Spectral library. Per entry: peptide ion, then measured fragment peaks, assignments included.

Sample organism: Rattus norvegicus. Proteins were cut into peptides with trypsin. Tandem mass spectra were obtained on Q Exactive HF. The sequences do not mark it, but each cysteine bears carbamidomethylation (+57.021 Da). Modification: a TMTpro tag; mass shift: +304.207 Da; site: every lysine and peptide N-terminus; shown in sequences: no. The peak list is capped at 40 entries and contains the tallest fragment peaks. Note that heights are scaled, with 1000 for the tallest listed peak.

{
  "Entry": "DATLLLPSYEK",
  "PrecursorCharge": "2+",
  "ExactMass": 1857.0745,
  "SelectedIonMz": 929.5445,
  "data": [[927.511,1000,"y(5)"],[818.495,717,"b(5)"],[1858.078,554,"p"],[931.579,535,"b(6)"],[705.411,403,"b(4)"],[1857.934,355],[1040.596,232,"y(6)"],[592.327,198,"b(3)"],[451.320,194,"y(1)"],[1696.948,190],[1696.793,165],[420.242,148,"b(1)"],[1700.959,145],[1700.804,112],[658.390,96],[860.447,94],[1153.681,91,"y(7)"],[743.426,90,"y(3)"],[580.363,84,"y(2)"],[491.279,84,"b(2)"],[230.170,82],[790.500,69,"a(5)"],[305.215,69,"intact tag"],[677.416,64,"a(4)"],[767.374,63],[830.459,63,"y(4)"],[233.180,57],[687.400,54,"b(4)-H2O"],[903.583,46,"a(6)"],[1266.764,46,"y(8)"],[771.389,43],[175.119,43],[1199.551,41],[323.225,41],[909.503,39,"y(5)-H2O"],[1438.847,39,"y(10)"],[1840.073,35],[997.490,33],[1569.915,33],[1682.778,31]]
}
Reliability: 0.99